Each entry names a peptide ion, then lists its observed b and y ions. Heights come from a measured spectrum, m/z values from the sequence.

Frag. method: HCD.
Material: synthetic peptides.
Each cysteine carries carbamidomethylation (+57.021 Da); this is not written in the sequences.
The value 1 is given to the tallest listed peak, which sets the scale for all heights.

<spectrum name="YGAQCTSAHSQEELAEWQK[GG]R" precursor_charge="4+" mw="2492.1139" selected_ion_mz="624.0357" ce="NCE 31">
<mz>731.395 725.289 545.315 860.437 221.092 417.257 931.474 660.767 366.201 781.831 175.119 292.129 420.188 580.218 596.246 1037.474 466.241 817.349 957.459 430.722 1044.558 522.783 691.985 758.350 881.870 906.935 827.900 273.161 638.642 681.266 976.394 1101.503 1191.485 1449.570 532.217 777.357 1173.601</mz>
<abundance>1.00 0.99 0.87 0.58 0.48 0.43 0.38 0.35 0.29 0.27 0.20 0.17 0.12 0.11 0.10 0.10 0.09 0.09 0.07 0.06 0.06 0.05 0.05 0.05 0.05 0.05 0.04 0.03 0.03 0.03 0.03 0.03 0.03 0.03 0.02 0.02 0.02</abundance>
<ion>"y4" "b13^2+" "y3" "y5" "b2" "y2" "y6" "b12^2+" "y4^2+" "b14^2+" "y1" "b3" "b4" "b5" "b11^2+" "y16^2+" "y6^2+" "b15^2+" "y15^2+" "y5^2+" "y7" "y7^2+" "y16^3+" "y18^3+" "b16^2+" "y14^2+" "y12^2+" "y3^2+" "y15^3+" "b6" "b9" "y17^2+" "b11" "b13" "b10^2+" "y19^3+" "y8"</ion>
</spectrum>

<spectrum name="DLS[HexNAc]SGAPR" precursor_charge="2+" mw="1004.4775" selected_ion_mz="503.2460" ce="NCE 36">
<mz>272.172 487.262 229.118 400.230 175.119 777.374 343.209</mz>
<abundance>1.00 0.83 0.77 0.70 0.38 0.37 0.24</abundance>
<ion>"y2" "y5" "b2" "y4" "y1" "y6" "y3"</ion>
</spectrum>

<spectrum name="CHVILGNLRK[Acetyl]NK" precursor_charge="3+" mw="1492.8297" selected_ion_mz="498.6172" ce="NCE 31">
<mz>598.877 298.097 549.343 492.801 397.165 871.511 984.595 436.259 147.113 510.249 667.407 674.369 623.333 1097.679 407.748 587.362 794.398 814.489 261.156 700.446</mz>
<abundance>1.00 0.86 0.77 0.54 0.35 0.32 0.26 0.25 0.17 0.16 0.09 0.07 0.05 0.05 0.03 0.03 0.03 0.03 0.02 0.02</abundance>
<ion>"y10^2+" "b2" "y9^2+" "y8^2+" "b3" "y7" "y8" "y7^2+" "y1" "b4" "y11^2+" "b11^2+" "b5" "y9" "y6^2+" "y4" "b7" "y6" "y2" "y5"</ion>
</spectrum>

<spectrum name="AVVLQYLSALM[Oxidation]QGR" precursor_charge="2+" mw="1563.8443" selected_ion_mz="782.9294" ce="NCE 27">
<mz>778.388 1054.535 270.181 891.472 1182.594 691.356 171.113 620.318 1295.678 383.265 507.234 674.387 360.199 511.324 232.140 787.471 648.342 591.800 1394.746 874.503 175.119 697.877 945.540 527.771 1058.625</mz>
<abundance>1.00 1.00 0.79 0.71 0.64 0.36 0.33 0.30 0.27 0.24 0.23 0.23 0.14 0.14 0.09 0.09 0.08 0.06 0.05 0.04 0.03 0.02 0.02 0.01 0.01</abundance>
<ion>"y7" "y9" "b3" "y8" "y10" "y6" "b2" "y5" "y11" "b4" "y4" "b6" "y3" "b5" "y2" "b7" "y11^2+" "y10^2+" "y12" "b8" "y1" "y12^2+" "b9" "y9^2+" "b10"</ion>
</spectrum>

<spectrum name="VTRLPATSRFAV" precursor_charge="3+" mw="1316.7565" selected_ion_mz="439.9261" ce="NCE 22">
<mz>609.851 600.846 319.703 284.184 680.373 579.325 470.309 559.327 118.086 340.690 638.398 370.227 424.735 565.327 492.293 235.658 751.410 491.793 201.123 189.123 357.224 290.166 336.192 739.446 848.462 413.743</mz>
<abundance>1.00 0.94 0.60 0.52 0.51 0.42 0.31 0.26 0.25 0.23 0.23 0.20 0.14 0.14 0.11 0.10 0.10 0.09 0.07 0.05 0.04 0.02 0.02 0.02 0.02 0.01</abundance>
<ion>"y11^2+" "b11^2+" "b6^2+" "b5^2+" "y6" "y5" "b4" "y10^2+" "y1" "y6^2+" "b6" "b7^2+" "y8^2+" "b10^2+" "y4" "b4^2+" "y7" "b9^2+" "b2" "y2" "b3" "y5^2+" "y3" "b7" "y8" "b8^2+"</ion>
</spectrum>

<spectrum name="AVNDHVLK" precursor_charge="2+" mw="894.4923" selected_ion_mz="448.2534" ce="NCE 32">
<mz>725.394 171.113 496.324 147.113 611.351 412.735 537.242 636.310 260.197 363.201 824.462 359.265 749.394 285.156</mz>
<abundance>1.00 0.28 0.25 0.20 0.19 0.16 0.15 0.15 0.12 0.10 0.09 0.08 0.06 0.01</abundance>
<ion>"y6" "b2" "y4" "y1" "y5" "y7^2+" "b5" "b6" "y2" "y6^2+" "y7" "y3" "b7" "b3"</ion>
</spectrum>

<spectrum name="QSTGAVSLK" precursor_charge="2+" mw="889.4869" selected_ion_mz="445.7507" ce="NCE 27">
<mz>347.229 574.356 446.297 147.113 675.404 517.334 260.197 338.205 762.436 216.098 317.146 287.682 381.721 259.171</mz>
<abundance>1.00 0.93 0.66 0.55 0.55 0.40 0.34 0.26 0.23 0.13 0.03 0.02 0.02 0.01</abundance>
<ion>"y3" "y6" "y4" "y1" "y7" "y5" "y2" "y7^2+" "y8" "b2" "b3" "y6^2+" "y8^2+" "y5^2+"</ion>
</spectrum>

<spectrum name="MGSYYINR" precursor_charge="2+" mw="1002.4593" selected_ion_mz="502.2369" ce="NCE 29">
<mz>872.426 565.309 815.405 728.373 402.246 189.069 276.101 289.162 175.119 364.690</mz>
<abundance>1.00 0.67 0.42 0.37 0.30 0.27 0.19 0.12 0.08 0.02</abundance>
<ion>"y7" "y4" "y6" "y5" "y3" "b2" "b3" "y2" "y1" "y5^2+"</ion>
</spectrum>